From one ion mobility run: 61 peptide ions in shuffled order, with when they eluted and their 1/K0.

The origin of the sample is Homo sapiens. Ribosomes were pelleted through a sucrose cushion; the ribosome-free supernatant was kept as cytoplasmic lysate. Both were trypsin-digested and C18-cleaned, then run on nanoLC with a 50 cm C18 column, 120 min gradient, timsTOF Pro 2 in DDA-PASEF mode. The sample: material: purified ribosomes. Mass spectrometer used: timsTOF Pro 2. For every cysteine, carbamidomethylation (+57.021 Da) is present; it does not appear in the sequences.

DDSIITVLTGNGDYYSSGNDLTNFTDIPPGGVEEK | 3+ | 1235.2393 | 104.7 min | 1.137
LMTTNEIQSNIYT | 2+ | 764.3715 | 71.0 min | 1.023
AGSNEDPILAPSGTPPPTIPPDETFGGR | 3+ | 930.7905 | 84.7 min | 0.997
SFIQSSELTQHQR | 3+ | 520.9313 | 39.0 min | 0.789
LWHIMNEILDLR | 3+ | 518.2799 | 98.6 min | 0.788
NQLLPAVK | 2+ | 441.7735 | 49.0 min | 0.810
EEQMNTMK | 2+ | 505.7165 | 13.4 min | 0.831
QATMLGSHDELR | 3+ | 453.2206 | 31.9 min | 0.767
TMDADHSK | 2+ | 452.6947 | 4.3 min | 0.768
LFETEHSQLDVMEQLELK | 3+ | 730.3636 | 87.2 min | 0.905
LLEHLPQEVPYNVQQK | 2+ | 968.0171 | 63.8 min | 1.158
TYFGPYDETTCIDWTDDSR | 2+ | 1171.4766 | 82.6 min | 1.222
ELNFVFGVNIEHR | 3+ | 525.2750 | 83.4 min | 0.829
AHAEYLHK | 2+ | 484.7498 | 9.0 min | 0.791
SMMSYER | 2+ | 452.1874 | 24.3 min | 0.781
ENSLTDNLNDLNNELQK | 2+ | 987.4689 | 73.7 min | 1.140
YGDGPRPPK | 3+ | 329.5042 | 12.3 min | 0.667
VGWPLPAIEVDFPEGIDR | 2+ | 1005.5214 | 104.7 min | 1.180
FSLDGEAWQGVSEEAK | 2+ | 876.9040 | 75.0 min | 1.084
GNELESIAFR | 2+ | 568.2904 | 64.8 min | 0.878
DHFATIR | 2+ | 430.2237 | 21.6 min | 0.788
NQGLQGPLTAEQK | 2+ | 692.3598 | 39.0 min | 0.953
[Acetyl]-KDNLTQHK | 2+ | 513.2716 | 14.6 min | 0.831
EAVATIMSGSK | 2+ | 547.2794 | 38.9 min | 0.842
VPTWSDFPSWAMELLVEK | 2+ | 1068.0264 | 105.5 min | 1.202
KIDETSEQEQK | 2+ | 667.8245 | 9.0 min | 0.931
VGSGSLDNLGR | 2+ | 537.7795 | 35.2 min | 0.835
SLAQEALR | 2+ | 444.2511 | 32.1 min | 0.808
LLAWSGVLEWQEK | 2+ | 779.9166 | 98.1 min | 1.033
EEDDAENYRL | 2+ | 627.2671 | 38.7 min | 0.925
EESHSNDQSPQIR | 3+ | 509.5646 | 11.9 min | 0.751
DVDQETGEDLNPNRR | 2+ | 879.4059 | 28.3 min | 1.037
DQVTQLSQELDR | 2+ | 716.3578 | 61.1 min | 1.007
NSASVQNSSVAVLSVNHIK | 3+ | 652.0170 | 55.1 min | 0.945
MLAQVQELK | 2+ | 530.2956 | 48.1 min | 0.871
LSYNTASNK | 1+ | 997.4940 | 15.4 min | 1.275
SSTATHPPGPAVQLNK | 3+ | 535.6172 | 31.7 min | 0.783
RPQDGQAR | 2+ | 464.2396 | 1.2 min | 0.761
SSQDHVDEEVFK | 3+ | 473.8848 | 31.2 min | 0.796
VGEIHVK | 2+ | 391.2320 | 15.2 min | 0.759
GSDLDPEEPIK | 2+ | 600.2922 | 42.3 min | 0.891
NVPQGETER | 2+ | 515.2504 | 10.5 min | 0.828
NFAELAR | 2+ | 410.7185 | 37.6 min | 0.762
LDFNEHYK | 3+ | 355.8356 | 31.1 min | 0.682
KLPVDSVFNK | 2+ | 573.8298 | 50.7 min | 0.875
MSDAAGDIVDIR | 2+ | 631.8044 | 59.1 min | 0.952
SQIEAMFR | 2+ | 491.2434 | 53.3 min | 0.820
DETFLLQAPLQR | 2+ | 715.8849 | 85.3 min | 1.001
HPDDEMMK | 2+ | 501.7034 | 12.5 min | 0.796
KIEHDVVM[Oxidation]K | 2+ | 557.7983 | 9.5 min | 0.861
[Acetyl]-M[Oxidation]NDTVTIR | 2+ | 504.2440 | 39.2 min | 0.822
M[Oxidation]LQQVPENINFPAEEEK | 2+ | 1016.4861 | 68.5 min | 1.160
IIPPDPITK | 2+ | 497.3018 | 53.2 min | 0.820
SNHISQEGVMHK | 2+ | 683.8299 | 11.7 min | 0.957
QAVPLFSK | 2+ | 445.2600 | 52.4 min | 0.819
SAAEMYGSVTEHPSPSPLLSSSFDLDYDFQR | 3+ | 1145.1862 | 97.2 min | 1.116
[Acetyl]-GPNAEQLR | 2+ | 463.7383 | 18.8 min | 0.808
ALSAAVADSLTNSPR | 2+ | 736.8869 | 57.9 min | 1.068
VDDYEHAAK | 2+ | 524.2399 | 10.3 min | 0.848
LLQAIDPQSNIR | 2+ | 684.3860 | 59.6 min | 0.966
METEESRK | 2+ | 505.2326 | 8.7 min | 0.808